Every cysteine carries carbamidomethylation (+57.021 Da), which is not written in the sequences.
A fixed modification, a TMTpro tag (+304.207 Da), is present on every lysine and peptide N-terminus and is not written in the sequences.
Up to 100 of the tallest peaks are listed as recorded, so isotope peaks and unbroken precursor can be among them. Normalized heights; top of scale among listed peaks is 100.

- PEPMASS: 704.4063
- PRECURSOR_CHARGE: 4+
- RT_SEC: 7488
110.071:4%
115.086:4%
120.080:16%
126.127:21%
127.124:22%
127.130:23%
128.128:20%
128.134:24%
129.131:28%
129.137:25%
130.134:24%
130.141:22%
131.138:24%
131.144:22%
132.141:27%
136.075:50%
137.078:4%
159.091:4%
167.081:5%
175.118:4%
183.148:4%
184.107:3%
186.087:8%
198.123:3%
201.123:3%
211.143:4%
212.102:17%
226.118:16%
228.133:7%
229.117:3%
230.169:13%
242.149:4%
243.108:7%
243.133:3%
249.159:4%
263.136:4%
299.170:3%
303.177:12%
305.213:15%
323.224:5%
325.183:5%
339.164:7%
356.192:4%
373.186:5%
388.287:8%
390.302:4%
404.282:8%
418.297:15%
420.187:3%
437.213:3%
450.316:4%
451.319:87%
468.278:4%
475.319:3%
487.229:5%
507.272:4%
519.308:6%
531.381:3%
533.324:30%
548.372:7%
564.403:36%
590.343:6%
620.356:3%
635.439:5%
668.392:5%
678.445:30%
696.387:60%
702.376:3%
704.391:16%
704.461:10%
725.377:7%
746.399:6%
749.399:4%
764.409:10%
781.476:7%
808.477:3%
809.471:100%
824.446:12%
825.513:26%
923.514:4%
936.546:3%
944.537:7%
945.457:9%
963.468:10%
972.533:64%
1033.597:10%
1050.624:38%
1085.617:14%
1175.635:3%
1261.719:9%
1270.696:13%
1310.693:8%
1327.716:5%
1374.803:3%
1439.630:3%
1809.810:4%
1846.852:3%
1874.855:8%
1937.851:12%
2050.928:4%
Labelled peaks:
451.319: y1
564.403: y2
678.445: y3
825.513: y4
1050.624: y6
1261.719: y8
1374.803: y9
808.477: y12++
418.297: b1
533.324: b2
696.387: b3
809.471: b4
972.533: b5
1085.617: b6
1270.696: b8
1327.716: b9
936.546: y5-NH3
1033.597: y6-NH3
1310.693: b9-NH3
390.302: a1
668.392: a3
781.476: a4
944.537: a5
183.148: internal LP-CO
184.107: internal PN-CO
186.087: internal NA
198.123: internal PQ-CO
211.143: internal LP
212.102: internal PN
226.118: internal PQ
228.133: internal LN
242.149: internal AGI
243.108: internal NAG
299.170: internal LNA
356.192: internal LNAG
373.186: internal PQF
437.213: internal PNPQ
487.229: internal NPQF
120.080: immonium F
136.075: immonium Y
305.213: cleaved tag
126.127: reporter
127.124: reporter
127.130: reporter
128.128: reporter
128.134: reporter
129.131: reporter
129.137: reporter
130.134: reporter
130.141: reporter
131.138: reporter
131.144: reporter
132.141: reporter
137.078: immonium Y isotope
Peptide: LDYLYLNAGILPNPQFNLK
Probability: 99%
Other contenders: none
Calculated mass: 2813.5977 Da | Bonds covered: 16 of 18 | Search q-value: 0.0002 | Source protein: 3-keto-steroid reductase/17-beta-hydroxysteroid dehydrogenase 7 (Hsd17b7, O88736)

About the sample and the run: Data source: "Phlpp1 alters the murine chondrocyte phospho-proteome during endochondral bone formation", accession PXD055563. The sample originates from Mus musculus. The sample: material: chondrocytes; extract: total protein (unenriched); fraction: 11. Peptides were produced with trypsin as the protease. The peptides were measured on Orbitrap Fusion Lumos.